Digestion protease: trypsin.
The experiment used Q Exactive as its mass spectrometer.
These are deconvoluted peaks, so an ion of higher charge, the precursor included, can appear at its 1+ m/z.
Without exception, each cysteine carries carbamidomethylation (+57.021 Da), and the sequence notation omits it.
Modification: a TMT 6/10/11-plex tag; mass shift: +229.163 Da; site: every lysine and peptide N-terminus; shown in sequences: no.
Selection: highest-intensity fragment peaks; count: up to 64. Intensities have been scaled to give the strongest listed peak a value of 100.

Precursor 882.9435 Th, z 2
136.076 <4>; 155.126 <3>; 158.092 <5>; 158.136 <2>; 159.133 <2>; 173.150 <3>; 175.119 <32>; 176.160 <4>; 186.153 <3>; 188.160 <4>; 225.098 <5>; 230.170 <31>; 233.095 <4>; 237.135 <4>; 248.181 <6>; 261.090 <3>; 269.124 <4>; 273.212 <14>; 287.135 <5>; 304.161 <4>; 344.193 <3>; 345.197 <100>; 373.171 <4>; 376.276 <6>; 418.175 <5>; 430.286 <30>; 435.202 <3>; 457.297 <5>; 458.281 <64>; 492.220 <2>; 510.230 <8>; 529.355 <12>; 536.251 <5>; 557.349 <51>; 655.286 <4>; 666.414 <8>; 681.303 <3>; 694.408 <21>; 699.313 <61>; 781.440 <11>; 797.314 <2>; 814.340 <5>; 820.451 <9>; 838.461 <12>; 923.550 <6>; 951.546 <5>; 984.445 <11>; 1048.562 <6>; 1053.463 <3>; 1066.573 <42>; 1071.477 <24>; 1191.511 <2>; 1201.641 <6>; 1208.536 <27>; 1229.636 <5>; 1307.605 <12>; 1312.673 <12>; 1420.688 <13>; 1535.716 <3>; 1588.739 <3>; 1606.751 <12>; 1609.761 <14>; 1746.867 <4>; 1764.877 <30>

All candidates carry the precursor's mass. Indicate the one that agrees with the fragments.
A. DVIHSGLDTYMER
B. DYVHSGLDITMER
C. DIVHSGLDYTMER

C
Matches (b and y ions) = 17 for A, 7 for B and 20 for C.

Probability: 0.99
Annotated peaks: b1 (345.197), b2 (458.281), y5 (699.313), b3 (557.349), b8 (1066.573), y1 (175.119), intact tag (230.170), a2 (430.286), precursor (1764.877), y10 (1208.536), y9 (1071.477), b4 (694.408), y12 (1420.688), b6 (838.461), b10-H2O (1312.673), a3 (529.355), y11 (1307.605), y8 (984.445), b5 (781.440), b6-H2O (820.451), a4 (666.414), a7 (923.550), b8-H2O (1048.562), a9 (1201.641), y4 (536.251), y6 (814.340), b7 (951.546), internal-HS (225.098), b9 (1229.636), y2-NH3 (287.135), y3-NH3 (418.175), y1-NH3 (158.092), imm(Y) (136.076), internal-SGLD (373.171), internal-TM (233.095), internal-VH (237.135), y2 (304.161), y5-H2O (681.303), internal-ME (261.090), y3 (435.202), y9-H2O (1053.463), y6-NH3 (797.314), y10-NH3 (1191.511)